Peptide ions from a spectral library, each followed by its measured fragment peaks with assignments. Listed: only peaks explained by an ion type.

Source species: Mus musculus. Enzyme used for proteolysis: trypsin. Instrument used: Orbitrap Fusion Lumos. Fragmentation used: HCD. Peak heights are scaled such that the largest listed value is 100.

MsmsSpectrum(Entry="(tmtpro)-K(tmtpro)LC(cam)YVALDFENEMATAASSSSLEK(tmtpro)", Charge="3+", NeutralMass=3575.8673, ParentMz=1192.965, moz=[451.321,580.361,587.352,636.888,672.403,728.945,780.480,786.459,859.990,867.515,924.517,1041.578,1046.056,1112.607,1183.650,1272.757], h=[74,40,52,53,73,38,24,100,24,33,66,39,59,42,33,42], ion=["y1","y2","b4^2","b5^2","b6^2","b7^2","y4","b8^2","b9^2","y5","b10^2","y7","b12^2","y8","y9","b5"])
P(correct): 99%

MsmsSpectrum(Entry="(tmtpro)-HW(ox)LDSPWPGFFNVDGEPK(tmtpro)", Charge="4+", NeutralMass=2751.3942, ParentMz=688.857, moz=[120.081,155.081,274.690,302.150,442.275,451.320,471.245,480.249,519.771,520.272,528.776,548.373,563.263,621.815,622.317,644.349,698.855,699.355,849.463,872.457,959.492,1242.624], h=[35,9,35,12,14,39,11,10,10,11,17,100,8,9,14,11,13,19,12,14,13,12], ion=["imm. F","internal PG","y2^2","internal PGF","b1","y1","b5-H2O^2","b5^2","b6-H2O^2","b6-H2O^2 isotope","b6^2","y2","internal PGFFN","b7^2","b7^2 isotope","b2","b9^2","b9^2 isotope","y5","b4","b5","b7"])
P(correct): 85%

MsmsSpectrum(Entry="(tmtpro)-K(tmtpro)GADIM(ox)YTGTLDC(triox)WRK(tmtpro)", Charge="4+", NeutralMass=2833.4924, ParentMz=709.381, moz=[304.214,343.188,397.254,451.323,472.751,490.805,547.348,620.865,702.397,737.519,752.921,781.433,822.950,831.956,937.005,946.011], h=[93,3,100,14,3,15,7,9,6,2,6,4,5,5,3,14], ion=["y2^2","internal WR","y3^2","y1","y4^2","b4^2","b5^2","b6^2","b7^2","b1","b8^2","b9^2","b10-H2O^2","b10^2","b12-H2O^2","b12^2"])
P(correct): 85%

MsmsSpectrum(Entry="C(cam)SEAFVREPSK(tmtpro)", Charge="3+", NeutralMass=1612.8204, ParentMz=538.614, moz=[102.055,120.081,220.075,230.060,248.070,305.214,359.102,377.113,451.320,460.778,510.312,583.847,619.365,635.405,674.881,683.887,727.403], h=[9,9,47,12,25,13,27,23,18,27,39,74,100,30,14,80,54], ion=["imm. E","imm. F","a2","b2-H2O","b2","intact tag","b3-H2O","b3","y1","y5^2","y6^2","y7^2","y8^2","y3","y9-H2O^2","y9^2","y10^2"])
P(correct): 99%